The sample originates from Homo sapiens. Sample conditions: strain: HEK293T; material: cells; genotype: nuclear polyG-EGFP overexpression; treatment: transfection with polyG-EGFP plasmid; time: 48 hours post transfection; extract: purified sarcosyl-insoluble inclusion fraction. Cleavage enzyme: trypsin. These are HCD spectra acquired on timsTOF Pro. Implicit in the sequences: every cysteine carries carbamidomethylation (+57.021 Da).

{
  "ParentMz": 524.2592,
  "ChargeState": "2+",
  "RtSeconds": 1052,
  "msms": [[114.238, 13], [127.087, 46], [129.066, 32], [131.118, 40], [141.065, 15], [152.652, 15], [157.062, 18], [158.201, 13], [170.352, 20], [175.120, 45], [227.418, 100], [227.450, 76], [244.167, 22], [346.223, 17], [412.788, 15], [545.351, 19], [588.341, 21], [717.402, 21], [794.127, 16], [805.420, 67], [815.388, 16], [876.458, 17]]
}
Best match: GASDEEIK[Carbamyl]R
Estimated confidence: probable
Could also be: none
Modified residues: carbamylation on K8; Elemental formula: C41H70N14O18; Cleavages seen: 5 of 8; Protein: DnaJ homolog subfamily B member 1 (DNAJB1, P25685); Position in protein: 14-22; Protein's organism: Homo sapiens; Observed mass: 1046.504 Da
Annotated peaks: [(129.066, "b2"), (175.120, "y1"), (346.223, "y2"), (588.341, "y4"), (717.402, "y5"), (815.388, "y6-NH3")]